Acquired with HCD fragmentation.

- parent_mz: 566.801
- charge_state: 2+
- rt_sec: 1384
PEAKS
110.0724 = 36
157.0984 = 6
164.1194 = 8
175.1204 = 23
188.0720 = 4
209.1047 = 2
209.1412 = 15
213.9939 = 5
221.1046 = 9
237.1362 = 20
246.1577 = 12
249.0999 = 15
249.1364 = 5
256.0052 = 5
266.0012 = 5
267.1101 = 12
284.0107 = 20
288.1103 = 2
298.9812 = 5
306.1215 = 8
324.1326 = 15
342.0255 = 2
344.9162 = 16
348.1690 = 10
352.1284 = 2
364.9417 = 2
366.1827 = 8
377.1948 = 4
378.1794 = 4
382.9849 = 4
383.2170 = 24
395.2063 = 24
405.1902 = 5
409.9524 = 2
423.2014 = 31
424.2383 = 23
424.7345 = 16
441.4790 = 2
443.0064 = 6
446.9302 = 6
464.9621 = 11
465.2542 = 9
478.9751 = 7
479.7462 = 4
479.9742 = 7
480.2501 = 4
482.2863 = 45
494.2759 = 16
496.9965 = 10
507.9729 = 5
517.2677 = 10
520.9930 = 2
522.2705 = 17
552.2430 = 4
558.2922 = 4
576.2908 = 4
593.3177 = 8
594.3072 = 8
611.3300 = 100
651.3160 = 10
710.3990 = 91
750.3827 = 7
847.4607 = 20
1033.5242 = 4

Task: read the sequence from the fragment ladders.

In neutral form, the 2+ precursor at m/z 566.801 has a mass of 1131.587 Da.

We read the y series from the C-terminus, starting from water plus a proton (19.018):
y1 175.1204: +156.1026 = R
y2 246.1577: +71.0373 = A
y3 383.2170: +137.0593 = H
y4 482.2863: +99.0693 = V
y5 611.3300: +129.0437 = E
y6 710.3990: +99.0690 = V
y7 847.4607: +137.0617 = H
y ion 1033.5242: +186.0635 = maybe W, or A + D, or E + G; order not shown
The whole peptide (MH+) lies 99.07 above the last y ion, matching V

b series, read from the N-terminus, beginning at a proton (1.007):
b ion 157.0984: +156.0911 = maybe R, or G + V; order not shown
b ion 423.2014: +266.1030 = maybe E + H; order not shown
b ion 522.2705: +99.0691 = V
b ion 651.3160: +129.0455 = E
b ion 750.3827: +99.0667 = V
What is left from the last b ion to MH+ less water: 364.20 = a gap, not read here

Given the precursor mass, the b ion at 157.0984 and the y ion at 1033.5242 break bonds that are 57.02 apart: G
Given the precursor mass, the b ion at 157.0984 and the y ion at 847.4607 break bonds that are 129.04 apart: E

The peptide VGEHVEVHAR is the match, with a theoretical mass of 1131.579 Da.

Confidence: very high, 99%
Ion assignments:
110.0724	Imm-H
157.0984	b2
175.1204	y1
209.1047	int. HA
209.1412	int. HV-CO
237.1362	int. HV
246.1577	y2
249.0999	int. EH-H2O
267.1101	int. EH
306.1215	int. GEH-H2O
324.1326	int. GEH
348.1690	int. EHV-H2O
366.1827	int. EHV
383.2170	y3
395.2063	a4
405.1902	b4-H2O
423.2014	b4
479.7462	b9²⁺
480.2501	b9²⁺ iso1
482.2863	y4
494.2759	a5
517.2677	y9²⁺
522.2705	b5
558.2922	prec-NH3²⁺
593.3177	y5-H2O
594.3072	y5-NH3
611.3300	y5
651.3160	b6
710.3990	y6
750.3827	b7
847.4607	y7
1033.5242	y9